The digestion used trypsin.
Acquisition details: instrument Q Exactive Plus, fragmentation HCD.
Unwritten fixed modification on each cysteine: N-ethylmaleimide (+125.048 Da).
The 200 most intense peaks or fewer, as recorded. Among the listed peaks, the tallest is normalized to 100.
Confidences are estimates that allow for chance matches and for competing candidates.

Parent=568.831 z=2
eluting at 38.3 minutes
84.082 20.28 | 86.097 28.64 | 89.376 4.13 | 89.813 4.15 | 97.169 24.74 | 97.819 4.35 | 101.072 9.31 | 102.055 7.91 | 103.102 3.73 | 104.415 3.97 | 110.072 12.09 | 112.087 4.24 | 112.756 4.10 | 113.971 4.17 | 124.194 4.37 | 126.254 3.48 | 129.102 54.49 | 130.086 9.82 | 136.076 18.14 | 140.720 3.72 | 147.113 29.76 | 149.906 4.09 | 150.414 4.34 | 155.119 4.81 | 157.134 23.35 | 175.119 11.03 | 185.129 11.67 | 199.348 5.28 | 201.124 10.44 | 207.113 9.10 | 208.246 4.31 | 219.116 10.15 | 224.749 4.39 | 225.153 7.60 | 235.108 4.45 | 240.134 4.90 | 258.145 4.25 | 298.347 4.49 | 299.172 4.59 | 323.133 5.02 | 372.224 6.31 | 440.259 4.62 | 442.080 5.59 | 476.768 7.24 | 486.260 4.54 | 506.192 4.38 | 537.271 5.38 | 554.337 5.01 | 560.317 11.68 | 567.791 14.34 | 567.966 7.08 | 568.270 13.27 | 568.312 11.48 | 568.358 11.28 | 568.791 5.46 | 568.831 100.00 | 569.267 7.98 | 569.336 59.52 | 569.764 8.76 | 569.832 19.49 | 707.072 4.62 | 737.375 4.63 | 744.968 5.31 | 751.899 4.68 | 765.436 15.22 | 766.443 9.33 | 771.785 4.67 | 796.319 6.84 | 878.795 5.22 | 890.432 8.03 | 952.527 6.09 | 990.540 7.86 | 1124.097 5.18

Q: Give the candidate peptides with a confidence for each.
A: ALNVRPNPQK
Estimated probability: 99%
Could also be: none

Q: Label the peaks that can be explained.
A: 84.08 [immonium K-NH3] | 86.10 [immonium L/I] | 101.07 [immonium Q] | 112.09 [immonium R-NH3] | 129.10 [y1-H2O+] | 130.09 [y1-NH3+] | 147.11 [y1+] | 157.13 [a2+] | 185.13 [b2+] | 258.15 [y2-NH3+] | 299.17 [b3+] | 372.22 [y3+] | 476.77 [y8++] | 486.26 [y4+] | 554.34 [b5+] | 560.32 [prec-NH3++] | 568.83 [prec++] | 569.34 [prec++ iso1] | 569.83 [prec++ iso2] | 765.44 [b7+] | 766.44 [b7+ iso1] | 952.53 [y8+] | 990.54 [b9+]

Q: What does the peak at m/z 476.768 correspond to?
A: The peak at m/z 476.768 is y8++: the last 8 residues (NVRPNPQK), charge 2+.

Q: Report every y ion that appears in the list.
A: y1, y3, y4 and y8.